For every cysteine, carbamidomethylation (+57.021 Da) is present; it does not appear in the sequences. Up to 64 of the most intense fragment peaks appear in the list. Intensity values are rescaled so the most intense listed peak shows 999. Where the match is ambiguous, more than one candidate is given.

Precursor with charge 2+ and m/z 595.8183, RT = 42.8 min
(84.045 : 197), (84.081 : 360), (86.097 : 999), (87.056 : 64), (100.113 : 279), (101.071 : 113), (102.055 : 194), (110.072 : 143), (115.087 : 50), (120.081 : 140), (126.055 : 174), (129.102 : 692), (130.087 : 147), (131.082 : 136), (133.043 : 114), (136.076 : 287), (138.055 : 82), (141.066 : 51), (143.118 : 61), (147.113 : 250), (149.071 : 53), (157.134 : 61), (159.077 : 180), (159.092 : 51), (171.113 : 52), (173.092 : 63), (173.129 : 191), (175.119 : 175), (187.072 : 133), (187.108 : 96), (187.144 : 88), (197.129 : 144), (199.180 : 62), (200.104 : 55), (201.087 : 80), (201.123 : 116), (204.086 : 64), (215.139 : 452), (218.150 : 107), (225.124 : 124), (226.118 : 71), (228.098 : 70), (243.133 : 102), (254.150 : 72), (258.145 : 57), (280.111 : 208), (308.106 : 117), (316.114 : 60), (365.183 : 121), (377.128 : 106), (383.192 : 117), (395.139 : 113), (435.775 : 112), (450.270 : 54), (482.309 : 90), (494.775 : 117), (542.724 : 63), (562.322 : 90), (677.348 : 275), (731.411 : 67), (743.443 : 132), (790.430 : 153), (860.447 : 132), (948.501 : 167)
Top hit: ELGTIDSSAVAK
Est. probability: 0.99
PTMs: none; Chemical formula: C50H87N13O20; Theoretical neutral mass: 1189.6190 Da; Mass error: +2.5 ppm; Share of listed intensity explained: 48%; Bond coverage: 6 of 11; Protein: Dynein regulatory complex subunit 7 C-terminal domain-containing protein (GL50803_0037452, A8BG63); Protein positions: 1603-1614; Taxon: Giardia intestinalis; Precursor neutral mass: 1189.622 Da
Peak labels: 84.045 (imm E-H2O); 84.081 (imm K-NH3); 86.097 (imm L/I); 102.055 (a1); 129.102 (y1-H2O); 130.087 (y1-NH3); 147.113 (y1); 201.123 (y2-NH3); 215.139 (a2); 218.150 (y2); 225.124 (b2-H2O); 243.133 (b2); 258.145 (internal SAV); 383.192 (b4-H2O); 562.322 (y6); 677.348 (y7); 790.430 (y8); 948.501 (y10)

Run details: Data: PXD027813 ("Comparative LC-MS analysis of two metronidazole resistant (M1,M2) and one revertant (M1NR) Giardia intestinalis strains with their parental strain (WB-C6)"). Taxonomy: Giardia lamblia ATCC 50803. Sample conditions: material: trophozoite cells; medium: TYI-S-33; strain: WB-C6; genotype: parental, metronidazole sensitive. The peptides come from proteins digested with trypsin. Note that the data were acquired on Q Exactive Plus with HCD fragmentation.